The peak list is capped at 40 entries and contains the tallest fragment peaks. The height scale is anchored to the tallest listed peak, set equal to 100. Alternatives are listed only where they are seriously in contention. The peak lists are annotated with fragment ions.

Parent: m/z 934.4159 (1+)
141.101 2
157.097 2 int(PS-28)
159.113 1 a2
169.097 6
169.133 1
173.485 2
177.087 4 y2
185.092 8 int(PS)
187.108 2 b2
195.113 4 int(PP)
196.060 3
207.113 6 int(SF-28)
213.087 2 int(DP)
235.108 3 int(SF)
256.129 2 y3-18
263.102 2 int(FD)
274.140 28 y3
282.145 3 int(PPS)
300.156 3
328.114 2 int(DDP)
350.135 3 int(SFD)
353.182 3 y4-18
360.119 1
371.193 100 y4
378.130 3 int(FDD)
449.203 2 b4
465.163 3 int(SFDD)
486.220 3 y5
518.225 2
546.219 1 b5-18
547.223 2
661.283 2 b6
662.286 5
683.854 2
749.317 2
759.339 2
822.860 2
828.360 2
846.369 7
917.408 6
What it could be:
1) VSFDDPPSA | almost certain, 99%
Formula: C41H59N9O16
Precursor mass error: +0.7 ppm
Intensity explained: 78%
Cleavages seen: 5 of 8
Residues whose order the peaks leave open: V1-S2, F3-D4, S8-A9

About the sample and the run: The sample originates from Homo sapiens. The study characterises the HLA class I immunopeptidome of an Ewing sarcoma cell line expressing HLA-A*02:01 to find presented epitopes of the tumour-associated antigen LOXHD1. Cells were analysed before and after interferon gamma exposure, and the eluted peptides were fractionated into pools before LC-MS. Sample details: run type: fraction series; strain: SK-N-MC expressing HLA-A*02:01; material: cells; health: Ewing sarcoma; treatment: untreated; extract: HLA class I peptides (bb7.2 immunoprecipitation); fraction: 4. The peptides went into the measurement without being digested by a protease. Measured on Orbitrap Fusion.